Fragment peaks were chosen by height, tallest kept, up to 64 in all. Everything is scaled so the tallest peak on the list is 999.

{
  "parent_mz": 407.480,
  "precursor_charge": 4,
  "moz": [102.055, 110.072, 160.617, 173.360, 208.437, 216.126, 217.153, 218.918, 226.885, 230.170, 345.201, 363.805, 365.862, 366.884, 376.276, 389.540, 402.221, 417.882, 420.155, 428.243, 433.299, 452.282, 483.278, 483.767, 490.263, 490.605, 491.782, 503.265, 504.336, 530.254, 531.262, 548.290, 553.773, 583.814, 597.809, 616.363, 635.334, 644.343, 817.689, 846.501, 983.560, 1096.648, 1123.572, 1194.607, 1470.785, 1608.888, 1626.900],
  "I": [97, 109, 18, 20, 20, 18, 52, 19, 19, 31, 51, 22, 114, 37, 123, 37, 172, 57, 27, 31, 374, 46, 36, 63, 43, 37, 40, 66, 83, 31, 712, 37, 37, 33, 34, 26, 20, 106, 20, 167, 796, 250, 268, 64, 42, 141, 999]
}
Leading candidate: (+229.16)-DGEIHRGEAGK(+229.16) [0.99]
Mods: a TMT 6/10/11-plex tag on the N-terminus and a TMT 6/10/11-plex tag on K11
Explained intensity: 85%
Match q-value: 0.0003
Source protein: Myelin basic protein (Mbp, P04370)
Position in protein: 18-28
Neutral mass: 1625.891 Da
Peak labels:
- 102.055: immonium E
- 110.072: immonium H
- 217.153: y2++
- 230.170: intact tag
- 345.201: b1
- 376.276: y1
- 402.221: b2
- 417.882: b10+++
- 428.243: y10+++
- 433.299: y2
- 483.278: y7-H2O++
- 483.767: y7-NH3++
- 503.265: a3
- 504.336: y3
- 531.262: b3
- 553.773: b8-NH3++
- 597.809: b9++
- 644.343: b4
- 846.501: y6
- 983.560: y7
- 1096.648: y8
- 1123.572: b8
- 1194.607: b9
- 1626.900: parent

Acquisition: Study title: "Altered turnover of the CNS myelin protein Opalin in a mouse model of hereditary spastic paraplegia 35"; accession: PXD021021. Species sampled: Mus musculus. Enzyme: trypsin. These spectra were measured on LTQ Orbitrap Velos. Charge deconvolution was applied to those fragments whose charge was readable.